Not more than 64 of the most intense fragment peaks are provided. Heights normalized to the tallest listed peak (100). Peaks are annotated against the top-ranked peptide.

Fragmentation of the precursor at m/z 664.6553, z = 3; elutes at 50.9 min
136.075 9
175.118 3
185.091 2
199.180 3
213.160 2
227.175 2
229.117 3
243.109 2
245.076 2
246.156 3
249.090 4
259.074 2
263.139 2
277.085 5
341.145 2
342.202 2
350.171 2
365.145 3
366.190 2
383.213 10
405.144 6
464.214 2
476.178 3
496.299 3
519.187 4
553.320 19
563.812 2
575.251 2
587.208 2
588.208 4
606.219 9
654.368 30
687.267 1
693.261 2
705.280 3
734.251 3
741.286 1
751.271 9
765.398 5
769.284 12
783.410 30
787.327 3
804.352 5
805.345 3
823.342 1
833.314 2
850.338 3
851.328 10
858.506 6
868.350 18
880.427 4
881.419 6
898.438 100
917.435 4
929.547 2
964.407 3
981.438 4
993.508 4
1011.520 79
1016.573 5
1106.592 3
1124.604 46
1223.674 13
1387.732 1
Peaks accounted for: y8 = 898.44, y9 = 1011.52, y10 = 1124.60, y7 = 783.41, y6 = 654.37, y5 = 553.32, b7 = 868.35, y11 = 1223.67, b6 = 769.28, b7-NH3 = 851.33, y3 = 383.21, b5 = 606.22, b6-H2O = 751.27, Imm-Y = 136.08, b3 = 405.14, b2 = 277.09, b7-CH4SO = 804.35, y7-H2O = 765.40, a2 = 249.09, b5-H2O = 588.21, y9-H2O = 993.51, b8-CH4SO = 917.44, b8 = 981.44, y8-H2O = 880.43, b4 = 519.19, y4 = 496.30, int. NSY = 365.15, int. II-CO = 199.18, y2 = 246.16, y1 = 175.12, b7-H2O = 850.34, y10-H2O = 1106.59, b6-CH4SO = 705.28, b8-NH3 = 964.41, int. ID = 229.12, int. NSYV = 464.21, y3-NH3 = 366.19, int. IID = 342.20, int. DE = 245.08, int. YV = 263.14, int. SYV = 350.17, int. QN = 243.11, b3-CH4SO = 341.15, int. VI = 213.16, b2-H2O = 259.07, int. II = 227.18, a6 = 741.29
Ranking:
1) M[Oxidation]EQNSYVIIDETGIHAR	99%
PTMs: oxidation on M1; Monoisotopic mass: 1990.9418 Da; Error: +1.1 ppm; Matched intensity: 92%; Neutral mass: 1990.944 Da

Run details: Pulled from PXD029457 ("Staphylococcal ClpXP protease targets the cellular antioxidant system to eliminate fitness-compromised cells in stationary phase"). This sample is of Staphylococcus aureus origin. The study asks how Staphylococcus aureus maintains population fitness in stationary phase after growth with excess glucose, proposing that acetate-induced protein damage triggers ClpXP-dependent cell death by degrading antioxidant capacity. Proteomes of a clpP mutant and wild type were compared in stationary phase, with three biological replicates per group. The proteins underwent trypsin digestion. Instrument for these spectra: Orbitrap Fusion Lumos.